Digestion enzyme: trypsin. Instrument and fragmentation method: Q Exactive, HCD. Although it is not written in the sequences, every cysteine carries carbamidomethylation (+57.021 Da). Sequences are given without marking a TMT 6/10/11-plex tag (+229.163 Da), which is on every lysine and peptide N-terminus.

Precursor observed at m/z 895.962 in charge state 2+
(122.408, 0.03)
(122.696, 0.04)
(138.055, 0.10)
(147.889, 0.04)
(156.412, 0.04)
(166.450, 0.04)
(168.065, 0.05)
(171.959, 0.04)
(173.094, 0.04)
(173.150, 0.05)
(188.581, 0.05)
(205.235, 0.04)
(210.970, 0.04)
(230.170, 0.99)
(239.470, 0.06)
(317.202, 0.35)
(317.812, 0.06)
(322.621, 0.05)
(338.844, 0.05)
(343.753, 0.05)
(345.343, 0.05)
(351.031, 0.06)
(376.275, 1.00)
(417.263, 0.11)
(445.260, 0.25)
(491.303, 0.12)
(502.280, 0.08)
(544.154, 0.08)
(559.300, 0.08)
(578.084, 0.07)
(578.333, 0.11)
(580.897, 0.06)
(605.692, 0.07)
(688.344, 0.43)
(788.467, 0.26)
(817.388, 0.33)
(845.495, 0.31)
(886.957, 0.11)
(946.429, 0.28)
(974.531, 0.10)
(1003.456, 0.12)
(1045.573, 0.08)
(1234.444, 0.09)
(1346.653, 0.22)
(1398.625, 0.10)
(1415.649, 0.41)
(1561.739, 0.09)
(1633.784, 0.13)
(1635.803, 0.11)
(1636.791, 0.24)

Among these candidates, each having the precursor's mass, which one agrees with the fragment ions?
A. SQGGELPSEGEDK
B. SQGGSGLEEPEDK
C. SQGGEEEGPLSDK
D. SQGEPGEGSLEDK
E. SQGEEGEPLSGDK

C - SQGGEEEGPLSDK.

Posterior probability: 99%
What each peak is:
230.170 whole tag
317.202 b_1
376.275 y_1
417.263 a_2
445.260 b_2
491.303 y_2
502.280 b_3
559.300 b_4
578.333 y_3
688.344 b_5
788.467 y_5
817.388 b_6
845.495 y_6
886.957 prec-H2O++
946.429 b_7
974.531 y_7
1003.456 b_8
1346.653 y_11
1398.625 b_12-NH3
1415.649 b_12